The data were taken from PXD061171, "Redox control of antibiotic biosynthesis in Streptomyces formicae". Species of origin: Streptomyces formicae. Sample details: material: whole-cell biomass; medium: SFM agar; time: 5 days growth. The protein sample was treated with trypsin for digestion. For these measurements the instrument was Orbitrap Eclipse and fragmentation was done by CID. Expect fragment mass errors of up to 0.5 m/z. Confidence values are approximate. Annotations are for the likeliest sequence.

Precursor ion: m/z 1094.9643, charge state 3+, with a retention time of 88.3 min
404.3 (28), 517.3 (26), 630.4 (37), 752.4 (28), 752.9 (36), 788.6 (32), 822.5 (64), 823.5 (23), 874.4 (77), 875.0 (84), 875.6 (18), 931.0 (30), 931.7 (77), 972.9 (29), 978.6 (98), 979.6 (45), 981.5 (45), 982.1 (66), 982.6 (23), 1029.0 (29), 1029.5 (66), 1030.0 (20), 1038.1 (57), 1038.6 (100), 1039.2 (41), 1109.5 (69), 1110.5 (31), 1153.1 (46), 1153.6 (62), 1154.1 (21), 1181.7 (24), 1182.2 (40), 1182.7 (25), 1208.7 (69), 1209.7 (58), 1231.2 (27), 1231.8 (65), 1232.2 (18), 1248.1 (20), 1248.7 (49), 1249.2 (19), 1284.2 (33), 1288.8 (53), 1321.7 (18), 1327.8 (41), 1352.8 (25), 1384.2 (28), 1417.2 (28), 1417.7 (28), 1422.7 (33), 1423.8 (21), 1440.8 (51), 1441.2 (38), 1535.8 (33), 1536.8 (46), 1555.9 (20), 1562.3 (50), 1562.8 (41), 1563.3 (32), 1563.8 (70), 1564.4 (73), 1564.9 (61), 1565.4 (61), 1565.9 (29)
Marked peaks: 822.5 y4, 978.6 y6, 1109.5 y7, 1208.7 y8, 1321.7 y9, 1422.7 y10, 1535.8 y11, 1248.7 y17(2+), 1284.2 y18(2+), 1384.2 y20(2+), 1440.8 y21(2+), 404.3 b1, 517.3 b2, 630.4 b3, 788.6 b5, 752.4 b9(2+), 875.0 b11(2+), 931.0 b12(2+), 981.5 b13(2+), 1038.6 b14(2+), 1153.6 b16(2+), 1181.7 b17(2+), 1231.2 b18(2+), 1417.2 b21(2+), 1029.0 b14-H2O(2+), 972.9 b13-H2O(2+) or b13-NH3(2+), 823.5 y4 iso1, 979.6 y6 iso1, 1110.5 y7 iso1, 1209.7 y8 iso1, 1423.8 y10 iso1
Proposed sequence: [+304.2071]-VLISAPAK[+304.2071]DEDITIVMGVNQEK[+304.2071] (0.99)
PTMs: a TMTpro tag on the N-terminus, a TMTpro tag on K8 and a TMTpro tag on K22
Chemical formula: C127[13C]21H251N29[15N]6O44S
Theoretical neutral mass: 3281.8727 Da
Mass error: -0.5 ppm
Intensity explained: 49%
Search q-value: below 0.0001
Source protein: NAD-dependent glyceraldehyde-3-phosphate dehydrogenase (KY5_1871c, A0A291Q5A1)
Residues: 118-139
Observed mass: 3281.871 Da